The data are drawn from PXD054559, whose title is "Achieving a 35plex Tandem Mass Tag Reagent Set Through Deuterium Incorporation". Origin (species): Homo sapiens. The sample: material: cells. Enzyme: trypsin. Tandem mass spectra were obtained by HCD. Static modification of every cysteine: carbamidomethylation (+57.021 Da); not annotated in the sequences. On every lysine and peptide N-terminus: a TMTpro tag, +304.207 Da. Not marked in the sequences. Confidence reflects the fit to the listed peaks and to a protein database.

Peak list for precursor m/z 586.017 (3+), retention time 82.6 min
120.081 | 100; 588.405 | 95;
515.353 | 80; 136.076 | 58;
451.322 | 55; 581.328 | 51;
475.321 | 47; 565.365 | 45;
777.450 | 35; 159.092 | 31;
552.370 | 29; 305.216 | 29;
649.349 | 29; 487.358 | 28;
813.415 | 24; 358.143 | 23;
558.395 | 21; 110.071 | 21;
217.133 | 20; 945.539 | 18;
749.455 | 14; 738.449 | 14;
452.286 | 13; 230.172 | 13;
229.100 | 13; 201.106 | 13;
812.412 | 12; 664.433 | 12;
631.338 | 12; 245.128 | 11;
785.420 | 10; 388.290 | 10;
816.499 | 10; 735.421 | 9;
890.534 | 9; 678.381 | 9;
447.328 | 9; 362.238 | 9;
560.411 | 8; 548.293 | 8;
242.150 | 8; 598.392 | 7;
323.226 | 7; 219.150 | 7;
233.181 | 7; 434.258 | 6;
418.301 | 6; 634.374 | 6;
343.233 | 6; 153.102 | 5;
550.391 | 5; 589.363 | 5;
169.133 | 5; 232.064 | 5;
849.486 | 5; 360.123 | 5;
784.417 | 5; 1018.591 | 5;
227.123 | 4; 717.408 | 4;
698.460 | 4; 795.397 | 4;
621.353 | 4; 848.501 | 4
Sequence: FEPVLQWTK (99%)
Molecular formula: C72[13C]14H132N14[15N]4O20 | Explained intensity: 34% | Bond coverage: 8 of 8 | Organism: Homo sapiens | Precursor neutral mass: 1755.029 Da | Order not fixed by the main ion series: none
Fragment ions:
120.081  imm(F)
159.092  imm(W)
305.216  tag ion
451.322  y1
452.286  b1
552.370  y2
581.328  b2
678.381  b3
738.449  y3
749.455  a4
777.450  b4
848.501  y4-H2O
849.486  y4-NH3
890.534  b5
1018.591  b6